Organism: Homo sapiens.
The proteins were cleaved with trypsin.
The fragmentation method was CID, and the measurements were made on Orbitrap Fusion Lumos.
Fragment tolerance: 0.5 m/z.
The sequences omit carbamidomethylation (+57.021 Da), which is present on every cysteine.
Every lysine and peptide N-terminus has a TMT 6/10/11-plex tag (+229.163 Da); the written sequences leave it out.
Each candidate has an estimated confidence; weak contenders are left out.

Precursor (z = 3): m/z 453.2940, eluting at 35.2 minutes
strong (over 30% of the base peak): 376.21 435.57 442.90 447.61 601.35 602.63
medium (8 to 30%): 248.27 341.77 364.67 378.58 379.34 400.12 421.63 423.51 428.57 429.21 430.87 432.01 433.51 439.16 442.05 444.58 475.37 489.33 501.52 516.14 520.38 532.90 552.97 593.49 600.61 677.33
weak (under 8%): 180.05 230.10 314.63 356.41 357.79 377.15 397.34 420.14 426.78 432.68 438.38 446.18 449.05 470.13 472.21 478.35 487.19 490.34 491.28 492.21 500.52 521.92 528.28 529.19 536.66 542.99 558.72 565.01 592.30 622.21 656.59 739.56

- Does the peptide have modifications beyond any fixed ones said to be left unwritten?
  No, none.

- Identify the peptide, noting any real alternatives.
  * RNQQILK, 98%

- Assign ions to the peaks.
  376.21 -> y1 | 489.33 -> y2 | 602.63 -> y3 | 378.58 -> b4^2+ | 435.57 -> b5^2+ | 447.61 -> prec-18^3+ | 377.15 -> y1 iso1 | 490.34 -> y2 iso1

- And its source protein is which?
  Early endosome antigen 1 (EEA1, Q15075), residues 1191 to 1197.